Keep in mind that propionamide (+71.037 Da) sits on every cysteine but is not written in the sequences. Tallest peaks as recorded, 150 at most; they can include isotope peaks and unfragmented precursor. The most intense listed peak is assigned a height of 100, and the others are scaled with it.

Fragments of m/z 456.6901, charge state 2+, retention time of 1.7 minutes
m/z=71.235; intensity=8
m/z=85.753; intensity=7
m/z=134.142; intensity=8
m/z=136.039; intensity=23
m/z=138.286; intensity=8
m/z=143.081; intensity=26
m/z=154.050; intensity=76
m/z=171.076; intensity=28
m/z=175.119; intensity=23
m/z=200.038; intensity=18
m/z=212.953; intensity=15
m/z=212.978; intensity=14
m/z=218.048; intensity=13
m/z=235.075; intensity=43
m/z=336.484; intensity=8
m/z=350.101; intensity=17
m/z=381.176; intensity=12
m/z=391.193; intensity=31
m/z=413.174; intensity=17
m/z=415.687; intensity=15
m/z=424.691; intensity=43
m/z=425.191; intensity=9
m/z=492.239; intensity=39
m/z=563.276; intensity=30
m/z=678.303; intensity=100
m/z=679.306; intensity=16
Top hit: SM[Oxidation]DATSER
Match confidence: almost certain, 99%
Modifications: oxidation on M2; Mass error: +0.2 ppm; Explained intensity: 63%; Bond coverage: 6 of 7; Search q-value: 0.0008; Protein: Argininosuccinate lyase (ASL, Q3SZJ0); Species: Bos taurus; Cleavage: one end was not made by the enzyme
Assigned peaks: 171.076: b2-CH4SO, 175.119: y1, 235.075: b2, 350.101: b3, 381.176: y7-CH4SO++, 391.193: y3, 413.174: y7++, 424.691: p-CH4SO++, 425.191: p-CH4SO++ M+1, 492.239: y4, 563.276: y5, 678.303: y6, 679.306: y6 M+1

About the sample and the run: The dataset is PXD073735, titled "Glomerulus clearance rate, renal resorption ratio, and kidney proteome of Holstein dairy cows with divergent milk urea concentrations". The sample was sourced from Bos taurus. Protein cleavage by trypsin. Instrument of acquisition: Q Exactive HF.